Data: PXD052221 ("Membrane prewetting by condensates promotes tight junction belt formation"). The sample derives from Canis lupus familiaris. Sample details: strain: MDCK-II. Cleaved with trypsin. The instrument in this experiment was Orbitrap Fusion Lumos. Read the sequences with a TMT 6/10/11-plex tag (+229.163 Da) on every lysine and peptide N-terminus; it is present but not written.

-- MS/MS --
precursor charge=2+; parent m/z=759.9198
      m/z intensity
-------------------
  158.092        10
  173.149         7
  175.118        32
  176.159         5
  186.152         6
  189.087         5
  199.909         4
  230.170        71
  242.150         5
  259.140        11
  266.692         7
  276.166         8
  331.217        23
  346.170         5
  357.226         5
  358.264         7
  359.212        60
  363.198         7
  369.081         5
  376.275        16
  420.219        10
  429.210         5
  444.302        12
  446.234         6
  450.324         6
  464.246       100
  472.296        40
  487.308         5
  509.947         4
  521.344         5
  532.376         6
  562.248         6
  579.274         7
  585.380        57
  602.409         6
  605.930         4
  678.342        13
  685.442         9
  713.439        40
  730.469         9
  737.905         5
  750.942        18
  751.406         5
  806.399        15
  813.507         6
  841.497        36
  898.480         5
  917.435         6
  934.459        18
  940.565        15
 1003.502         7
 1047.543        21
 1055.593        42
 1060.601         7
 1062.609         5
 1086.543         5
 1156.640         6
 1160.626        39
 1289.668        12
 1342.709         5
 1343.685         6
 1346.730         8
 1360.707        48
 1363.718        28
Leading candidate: ELLQQVDTSTR
Confidence in the match: 0.99
Mass error: -0.1 ppm
Matched intensity: 72%
Cleavages seen: 10 of 10
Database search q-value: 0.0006
Observed mass: 1517.825 Da
Termini: one end was not made by the enzyme
Assignments: 158.092 -> y1-NH3, 175.118 -> y1, 189.087 -> TS internal, 230.170 -> tag ion, 242.150 -> LQ internal, 259.140 -> y2-NH3, 276.166 -> y2, 331.217 -> a1, 346.170 -> y3-NH3, 359.212 -> b1, 363.198 -> y3, 444.302 -> a2, 446.234 -> y4-H2O, 464.246 -> y4, 472.296 -> b2, 562.248 -> y5-NH3, 579.274 -> y5, 585.380 -> b3, 678.342 -> y6, 685.442 -> a4, 713.439 -> b4, 751.406 -> precursor-NH3²⁺, 806.399 -> y7, 813.507 -> a5, 841.497 -> b5, 917.435 -> y8-NH3, 934.459 -> y8, 940.565 -> b6, 1047.543 -> y9, 1055.593 -> b7, 1156.640 -> b8, 1160.626 -> y10